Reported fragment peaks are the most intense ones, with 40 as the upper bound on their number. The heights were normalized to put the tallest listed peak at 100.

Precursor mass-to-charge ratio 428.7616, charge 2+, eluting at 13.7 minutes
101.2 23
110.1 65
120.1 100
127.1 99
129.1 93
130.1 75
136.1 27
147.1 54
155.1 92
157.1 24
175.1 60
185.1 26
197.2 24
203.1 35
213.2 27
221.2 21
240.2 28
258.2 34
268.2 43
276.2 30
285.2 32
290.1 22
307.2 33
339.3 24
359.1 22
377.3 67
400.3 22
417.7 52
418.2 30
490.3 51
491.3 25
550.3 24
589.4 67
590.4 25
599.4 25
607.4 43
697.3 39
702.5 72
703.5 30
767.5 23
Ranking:
1) GPLVITEK 99%
Chemical formula: C39H69N9O12 | Calculated mass: 855.5066 Da | Matched intensity: 48% | Bond coverage: 7 of 7 | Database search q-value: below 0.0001 | Protein: Phosphoribosylformylglycinamidine synthase subunit PurL (purL, A9A5G5) | Species: Nitrosopumilus maritimus | Precursor neutral mass: 855.509 Da | Residues whose order the peaks leave open: none
Peaks accounted for:
  127.1 a2
  129.1 y1-H2O
  155.1 b2
  702.5 y6
  377.3 y3
  589.4 y5
  147.1 y1
  490.3 y4
  268.2 b3
  703.5 y6 M+1
  276.2 y2
  240.2 a3
  590.4 y5 M+1
  339.3 a4
  400.3 y7²⁺
  359.1 y3-H2O

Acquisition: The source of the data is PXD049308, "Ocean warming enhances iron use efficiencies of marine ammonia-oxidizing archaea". The sample derives from Nitrosopumilus maritimus SCM1. The protein sample was treated with trypsin for digestion. The instrument in this experiment was Orbitrap Fusion. The fragment scans are low resolution (about ±0.5 m/z).